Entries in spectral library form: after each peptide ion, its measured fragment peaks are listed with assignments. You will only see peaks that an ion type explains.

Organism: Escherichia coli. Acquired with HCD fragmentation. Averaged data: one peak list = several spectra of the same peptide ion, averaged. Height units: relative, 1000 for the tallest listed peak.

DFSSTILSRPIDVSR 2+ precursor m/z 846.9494
120.081, 162 "imm(F)"
173.128, 76 "internal LS-CO"
175.119, 419 "y1"
201.123, 149 "internal LS"
229.118, 62 "internal ID"
235.107, 150 "a2"
263.102, 102 "b2"
284.160, 88 "internal STI-H2O"
302.172, 100 "internal STI"
350.134, 68 "b3"
361.219, 1000 "y3"
520.200, 85 "b5-H2O"
633.286, 62 "b6-H2O"
686.383, 234 "y6"
780.431, 65 "y14-H2O++"
789.435, 996 "y14++"
837.944, 417 "prec-H2O++"
912.489, 182 "y8-NH3"
1007.517, 114 "b9"
1025.574, 205 "y9-NH3"
1138.660, 71 "y10-NH3"
1217.652, 88 "b11"
1332.679, 696 "b12"
1518.778, 79 "b14"
Match confidence: 99%

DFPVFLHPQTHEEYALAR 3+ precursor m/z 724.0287
175.120, 327 "y1"
263.104, 178 "b2"
360.157, 121 "b3"
398.221, 954 "internal FLH"
430.283, 116 "y4"
457.284, 129 "internal PVFL"
593.346, 140 "y5"
636.667, 478 "y16+++"
657.829, 862 "y11++"
717.354, 319 "y12-H2O++"
722.391, 179 "y6"
726.359, 400 "y12++"
782.901, 139 "y13++"
851.430, 397 "y7"
856.436, 663 "b7"
905.971, 263 "y15++"
954.498, 561 "y16++"
988.490, 150 "y8"
1089.540, 195 "y9"
1217.602, 119 "y10"
1314.652, 1000 "y11"
Match confidence: 99%